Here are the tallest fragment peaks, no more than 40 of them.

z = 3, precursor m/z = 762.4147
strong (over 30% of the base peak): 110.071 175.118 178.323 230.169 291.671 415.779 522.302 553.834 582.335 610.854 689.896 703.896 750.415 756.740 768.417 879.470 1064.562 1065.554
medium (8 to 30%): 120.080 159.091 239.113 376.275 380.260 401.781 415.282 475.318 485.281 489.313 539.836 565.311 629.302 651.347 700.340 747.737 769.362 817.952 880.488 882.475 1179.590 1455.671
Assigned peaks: 175.118 [y1]; 522.302 [y4]; 651.347 [y5]; 750.415 [y6]; 879.470 [y7]; 1179.590 [y9]; 380.260 [b3++]; 415.779 [b4++]; 489.313 [b5++]; 553.834 [b6++]; 610.854 [b7++]; 703.896 [b8++]; 768.417 [b9++]; 817.952 [b10++]; 882.475 [b11++]; 756.740 [p-NH3+++]; 120.080 [immonium F]; 159.091 [immonium W]; 230.169 [intact tag]
Candidates, best first:
- [TMT6plex]-TK[TMT6plex]AAFENWEVEVTFR (confidence 0.99)
PTMs: a TMT 6/10/11-plex tag on the N-terminus and a TMT 6/10/11-plex tag on K2
Calculated monoisotopic mass: 2284.2258 Da
Bonds covered: 10 of 14
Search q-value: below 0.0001
Protein: Protein ERGIC-53 (LMAN1, P49257)
Protein positions: 97-111
Organism: Homo sapiens
Precursor neutral mass: 2284.222 Da

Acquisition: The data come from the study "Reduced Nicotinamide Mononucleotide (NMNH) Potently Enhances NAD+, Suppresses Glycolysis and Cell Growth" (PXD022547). Species: Homo sapiens. Conditions of this sample: material: cultured cells. The protein sample was treated with trypsin for digestion. Instrument: Orbitrap Fusion Lumos (fragmentation by HCD).